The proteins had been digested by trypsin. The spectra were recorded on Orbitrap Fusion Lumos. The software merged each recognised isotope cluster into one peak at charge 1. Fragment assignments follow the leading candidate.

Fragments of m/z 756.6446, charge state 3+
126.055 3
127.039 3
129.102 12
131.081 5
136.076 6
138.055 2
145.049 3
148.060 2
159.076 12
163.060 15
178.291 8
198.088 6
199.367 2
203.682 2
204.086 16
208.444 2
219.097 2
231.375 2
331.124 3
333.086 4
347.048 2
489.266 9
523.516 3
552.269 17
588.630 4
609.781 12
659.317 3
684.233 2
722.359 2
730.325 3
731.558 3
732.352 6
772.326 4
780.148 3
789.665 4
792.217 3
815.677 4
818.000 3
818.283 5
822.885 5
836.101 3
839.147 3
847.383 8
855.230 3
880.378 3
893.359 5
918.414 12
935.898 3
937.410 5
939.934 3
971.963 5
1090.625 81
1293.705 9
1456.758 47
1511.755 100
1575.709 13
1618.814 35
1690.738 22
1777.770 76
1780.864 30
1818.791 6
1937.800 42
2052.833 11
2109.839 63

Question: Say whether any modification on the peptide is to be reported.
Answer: Yes. Reportable: carbamidomethylation on C5.

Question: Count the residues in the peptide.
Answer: It contains 23 residues.

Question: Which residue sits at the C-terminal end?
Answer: E, that is, glutamate.

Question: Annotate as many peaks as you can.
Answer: 1777.770 -> y18; 2109.839 -> y21; 1937.800 -> y19; 1690.738 -> y17; 552.269 -> y12++; 1575.709 -> y16; 609.781 -> y13++; 918.414 -> y10; 159.076 -> b2; 2052.833 -> y20; 489.266 -> y5; 847.383 -> y9; 732.352 -> y8; 198.088 -> b3-H2O; 131.081 -> a2; 333.086 -> internal GDC(+57.02); 331.124 -> b4; 880.378 -> y18-H2O++; 659.317 -> y14++; 219.097 -> y2; 148.060 -> y1

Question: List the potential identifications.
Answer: GTGDC(+57.02)SDEEVDGKADGADAKAAE, 99%